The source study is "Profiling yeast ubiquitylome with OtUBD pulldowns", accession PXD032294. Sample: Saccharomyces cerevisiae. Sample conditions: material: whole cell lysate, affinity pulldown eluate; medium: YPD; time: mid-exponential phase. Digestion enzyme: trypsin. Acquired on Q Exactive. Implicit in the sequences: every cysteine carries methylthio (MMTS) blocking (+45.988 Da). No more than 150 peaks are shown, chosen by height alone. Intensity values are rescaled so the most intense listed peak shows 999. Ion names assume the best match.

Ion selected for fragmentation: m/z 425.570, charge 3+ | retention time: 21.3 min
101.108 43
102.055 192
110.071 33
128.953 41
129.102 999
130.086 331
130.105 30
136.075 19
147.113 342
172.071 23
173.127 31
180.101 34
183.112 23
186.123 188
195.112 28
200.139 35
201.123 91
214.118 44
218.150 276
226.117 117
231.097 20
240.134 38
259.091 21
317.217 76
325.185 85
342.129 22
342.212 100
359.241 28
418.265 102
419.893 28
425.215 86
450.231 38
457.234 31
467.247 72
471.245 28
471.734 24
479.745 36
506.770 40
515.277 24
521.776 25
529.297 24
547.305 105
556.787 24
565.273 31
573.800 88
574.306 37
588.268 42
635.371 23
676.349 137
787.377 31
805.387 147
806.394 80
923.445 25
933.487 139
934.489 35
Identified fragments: y1 (147.11) | y2 (218.15) | y3 (317.22) | y4 (418.27) | y5 (547.31) | y6 (676.35) | y7 (805.39) | y8 (933.49) | y8 2+ (467.25) | y10 2+ (573.80) | b3 (342.21) | b8 2+ (479.75) | y1-H2O (129.10) | y1-NH3 (130.09) | y2-H2O (200.14) | y2-NH3 (201.12) | y5-H2O (529.30) | y7-H2O (787.38) | b2-NH3 (226.12) | b3-NH3 (325.19) | a1 (101.11) | prec-NH3 3+ (419.89) | NV-CO internal (186.12) | NV internal (214.12) | ET internal (231.10) | EE internal (259.09) | immonium E (102.06) | y1-H2O iso1 (130.11) | y10 2+ iso1 (574.31) | y7 iso1 (806.39) | y8 iso1 (934.49)
Rank 1: KNVKEEETVAK, probability 99%
PTMs: none
Explained intensity: 84%
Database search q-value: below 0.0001
Protein: Small ribosomal subunit protein eS8A (RPS8A, P0CX39)
Residues whose order the peaks leave open: N2-V3